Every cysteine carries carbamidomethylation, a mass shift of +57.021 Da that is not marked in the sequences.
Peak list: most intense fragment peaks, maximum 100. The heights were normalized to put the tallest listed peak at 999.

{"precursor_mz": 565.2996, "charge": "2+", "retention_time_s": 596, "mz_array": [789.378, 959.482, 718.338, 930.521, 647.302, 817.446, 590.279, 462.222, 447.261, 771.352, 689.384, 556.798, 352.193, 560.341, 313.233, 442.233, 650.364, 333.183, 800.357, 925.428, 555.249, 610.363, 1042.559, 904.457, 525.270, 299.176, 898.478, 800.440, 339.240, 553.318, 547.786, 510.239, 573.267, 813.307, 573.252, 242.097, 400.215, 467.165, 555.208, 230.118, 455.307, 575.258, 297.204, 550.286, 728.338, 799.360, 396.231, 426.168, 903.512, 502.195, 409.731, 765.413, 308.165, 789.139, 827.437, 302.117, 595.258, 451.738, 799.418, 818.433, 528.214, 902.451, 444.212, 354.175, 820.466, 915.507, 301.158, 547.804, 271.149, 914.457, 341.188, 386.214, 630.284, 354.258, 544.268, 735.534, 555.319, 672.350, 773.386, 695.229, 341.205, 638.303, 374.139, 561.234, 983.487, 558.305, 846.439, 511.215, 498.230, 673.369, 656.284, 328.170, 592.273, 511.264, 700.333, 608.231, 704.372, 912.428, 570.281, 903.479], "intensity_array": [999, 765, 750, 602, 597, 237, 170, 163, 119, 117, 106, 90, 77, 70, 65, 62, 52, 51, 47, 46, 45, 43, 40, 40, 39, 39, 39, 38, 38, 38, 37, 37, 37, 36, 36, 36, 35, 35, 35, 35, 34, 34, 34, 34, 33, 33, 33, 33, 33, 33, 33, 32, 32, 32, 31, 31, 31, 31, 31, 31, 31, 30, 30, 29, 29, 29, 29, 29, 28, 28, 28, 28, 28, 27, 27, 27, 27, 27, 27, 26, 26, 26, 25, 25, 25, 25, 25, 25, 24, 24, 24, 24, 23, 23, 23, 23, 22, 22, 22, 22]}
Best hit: GIGLAAGQEDAK
Certainty: 99%
Modified residues: none
Monoisotopic mass: 1128.5775 Da
Bond coverage: 10 of 11
Neutral mass: 1128.585 Da
Stretches of unproven order: G1-I2
Fragment matches:
* 333.183 = y(3)
* 462.222 = y(4)
* 590.279 = y(5)
* 647.302 = y(6)
* 718.338 = y(7)
* 789.378 = y(8)
* 902.451 = y(9)
* 451.738 = y(9)++
* 959.482 = y(10)
* 912.428 = b(10)
* 983.487 = b(11)
* 444.212 = y(4)-H2O
* 573.252 = y(5)-NH3
* 630.284 = y(6)-NH3
* 700.333 = y(7)-H2O
* 771.352 = y(8)-H2O
* 650.364 = b(8)-H2O

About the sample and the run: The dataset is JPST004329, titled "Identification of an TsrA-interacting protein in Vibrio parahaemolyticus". Recorded for this sample: organism: Vibrio parahaemolyticus; strain: RIMD2210633. The protein sample was treated with trypsin for digestion.